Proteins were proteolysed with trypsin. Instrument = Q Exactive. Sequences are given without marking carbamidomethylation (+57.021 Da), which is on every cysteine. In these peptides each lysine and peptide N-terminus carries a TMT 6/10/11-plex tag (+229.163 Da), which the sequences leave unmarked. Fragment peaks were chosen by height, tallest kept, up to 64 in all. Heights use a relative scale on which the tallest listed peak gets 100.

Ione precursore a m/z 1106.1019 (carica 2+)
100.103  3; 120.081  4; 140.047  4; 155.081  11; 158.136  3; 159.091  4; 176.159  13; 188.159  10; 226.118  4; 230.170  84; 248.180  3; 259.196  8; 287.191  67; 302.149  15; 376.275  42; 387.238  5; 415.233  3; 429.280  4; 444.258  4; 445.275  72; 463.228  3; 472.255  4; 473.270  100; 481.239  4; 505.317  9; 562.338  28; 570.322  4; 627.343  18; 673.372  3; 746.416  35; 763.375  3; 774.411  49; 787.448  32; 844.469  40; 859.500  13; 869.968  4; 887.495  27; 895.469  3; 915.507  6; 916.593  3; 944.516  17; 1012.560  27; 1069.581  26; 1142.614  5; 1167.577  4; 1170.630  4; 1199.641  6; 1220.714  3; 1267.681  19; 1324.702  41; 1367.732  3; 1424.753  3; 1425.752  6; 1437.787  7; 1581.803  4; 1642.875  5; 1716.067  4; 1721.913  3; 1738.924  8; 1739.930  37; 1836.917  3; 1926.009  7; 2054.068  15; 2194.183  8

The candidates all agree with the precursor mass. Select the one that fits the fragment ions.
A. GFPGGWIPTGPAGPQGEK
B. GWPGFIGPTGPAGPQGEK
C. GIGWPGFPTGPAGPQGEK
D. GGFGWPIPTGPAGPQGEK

B = GWPGFIGPTGPAGPQGEK. Matches (b and y ions) = 16 for A, 25 for B, 16 for C and 16 for D.

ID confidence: secure, 99%
Ion assignments:
m/z 120.081: immonium F
m/z 155.081: int PG
m/z 159.091: immonium W
m/z 226.118: int PQ
m/z 230.170: cleaved tag
m/z 259.196: a1
m/z 287.191: b1
m/z 302.149: int PGF
m/z 376.275: y1
m/z 415.233: int PGFI
m/z 445.275: a2
m/z 472.255: int PGFIG
m/z 473.270: b2
m/z 481.239: int PTGPAG
m/z 505.317: y2
m/z 562.338: y3
m/z 570.322: b3
m/z 627.343: b4
m/z 673.372: y4-NH3
m/z 746.416: a5
m/z 774.411: b5
m/z 787.448: y5
m/z 844.469: y6
m/z 859.500: a6
m/z 869.968: y16^2
m/z 887.495: b6
m/z 915.507: y7
m/z 944.516: b7
m/z 1012.560: y8
m/z 1069.581: y9
m/z 1142.614: b9
m/z 1170.630: y10
m/z 1199.641: b10
m/z 1267.681: y11
m/z 1324.702: y12
m/z 1367.732: b12
m/z 1424.753: b13
m/z 1437.787: y13
m/z 1721.913: y16-NH3
m/z 1738.924: y16